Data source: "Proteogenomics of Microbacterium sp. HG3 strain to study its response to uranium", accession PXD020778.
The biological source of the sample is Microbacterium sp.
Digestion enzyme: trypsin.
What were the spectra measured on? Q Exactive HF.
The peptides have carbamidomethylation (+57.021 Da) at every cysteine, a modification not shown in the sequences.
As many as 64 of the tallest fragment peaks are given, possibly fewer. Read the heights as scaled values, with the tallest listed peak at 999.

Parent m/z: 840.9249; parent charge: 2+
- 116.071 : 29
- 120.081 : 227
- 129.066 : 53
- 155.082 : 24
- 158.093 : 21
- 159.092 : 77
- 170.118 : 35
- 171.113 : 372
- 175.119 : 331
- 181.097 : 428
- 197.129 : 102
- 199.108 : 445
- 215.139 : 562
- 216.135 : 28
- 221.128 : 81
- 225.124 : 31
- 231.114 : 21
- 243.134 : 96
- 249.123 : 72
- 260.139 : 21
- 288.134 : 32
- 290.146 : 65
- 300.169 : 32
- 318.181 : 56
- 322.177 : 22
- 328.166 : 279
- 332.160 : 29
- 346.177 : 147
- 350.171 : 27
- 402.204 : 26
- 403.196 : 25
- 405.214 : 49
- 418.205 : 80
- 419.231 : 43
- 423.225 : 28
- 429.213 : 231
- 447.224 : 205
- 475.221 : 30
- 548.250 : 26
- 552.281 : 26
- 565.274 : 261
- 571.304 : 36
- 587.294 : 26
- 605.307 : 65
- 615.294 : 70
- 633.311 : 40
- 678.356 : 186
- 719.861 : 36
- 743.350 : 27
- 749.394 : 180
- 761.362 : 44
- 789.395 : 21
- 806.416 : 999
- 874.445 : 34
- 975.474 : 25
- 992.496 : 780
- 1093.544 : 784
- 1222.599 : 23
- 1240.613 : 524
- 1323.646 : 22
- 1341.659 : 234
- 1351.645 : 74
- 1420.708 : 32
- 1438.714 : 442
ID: EIPTFTWGAIFQDR
Reliability: 99%
Runners-up: none close
Formula: C79H113N19O22
Calculated monoisotopic mass: 1679.8308 Da
Precursor mass error: +2.7 ppm
Intensity explained: 88%
Bond coverage: 12 of 13
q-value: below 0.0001
Order not shown by the fragments: E1-I2
Assignments: 175.119 (y1 +R); 290.146 (y2 +D); 418.205 (y3 +Q); 565.274 (y4 +F); 678.356 (y5 +I); 749.394 (y6 +A); 806.416 (y7 +G); 992.496 (y8 +W); 1093.544 (y9 +T); 1240.613 (y10 +F); 1341.659 (y11 +T); 1438.714 (y12 +P); 719.861 (y12²⁺); 243.134 (b2 +EI); 158.093 (y1-NH3); 548.250 (y4-NH3); 789.395 (y7-NH3); 975.474 (y8-NH3); 1222.599 (y10-H2O); 1323.646 (y11-H2O); 1420.708 (y12-H2O); 225.124 (b2-H2O); 322.177 (b3-H2O); 423.225 (b4-H2O); 215.139 (a2); 129.066 (int. GA); 171.113 (int. PT-CO); 181.097 (int. PT-H2O); 199.108 (int. PT); 221.128 (int. TF-CO); 231.114 (int. TF-H2O); 249.123 (int. TF); 260.139 (int. TW-CO); 288.134 (int. TW); 328.166 (int. PTF-H2O); 332.160 (int. TFT-H2O); 346.177 (int. PTF); 350.171 (int. TFT); 447.224 (int. PTFT); 120.081 (imm F); 159.092 (imm W)